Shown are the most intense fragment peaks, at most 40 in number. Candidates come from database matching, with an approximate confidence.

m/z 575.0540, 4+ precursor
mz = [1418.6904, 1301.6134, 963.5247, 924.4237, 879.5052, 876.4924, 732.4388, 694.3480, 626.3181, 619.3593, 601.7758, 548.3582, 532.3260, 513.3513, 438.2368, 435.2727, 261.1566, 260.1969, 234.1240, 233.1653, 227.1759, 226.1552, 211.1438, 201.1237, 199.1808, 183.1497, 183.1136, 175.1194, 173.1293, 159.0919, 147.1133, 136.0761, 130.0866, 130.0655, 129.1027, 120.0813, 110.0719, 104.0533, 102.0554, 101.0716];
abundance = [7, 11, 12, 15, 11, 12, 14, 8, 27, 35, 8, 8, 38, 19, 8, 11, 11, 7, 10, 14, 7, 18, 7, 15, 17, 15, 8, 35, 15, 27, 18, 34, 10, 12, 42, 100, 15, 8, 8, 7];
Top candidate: TSPKPDPHEGSSVVFLSPIFR (prob. 0.90)
Formula: C105H161N27O31 | Error: +0.7 ppm | Share of listed intensity explained: 58% | Backbone bonds with an ion: 7 of 20 | Order not shown by the fragments: T1-D6, P7-V14, I19-F20
Peak assignments:
102.0554	immonium E
110.0719	immonium H
120.0813	immonium F
173.1293	internal-LS-CO
175.1194	y1
183.1136	internal-LS-H2O
183.1497	internal-PI-CO
201.1237	internal-LS
211.1438	internal-PI
226.1552	internal-PK
435.2727	y3
438.2368	internal-PKPD
532.3260	y4
601.7758	b12-H2O 2+
619.3593	y5
626.3181	b6
732.4388	y6
879.5052	y7
1301.6134	b13-H2O
1418.6904	b14

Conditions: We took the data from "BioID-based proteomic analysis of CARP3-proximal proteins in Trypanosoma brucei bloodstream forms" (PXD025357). Sample origin: Trypanosoma brucei. Digestion was done with trypsin. Spectra were acquired on Q Exactive. Multiply charged fragments may be listed at their singly charged m/z, since the data were charge-deconvoluted.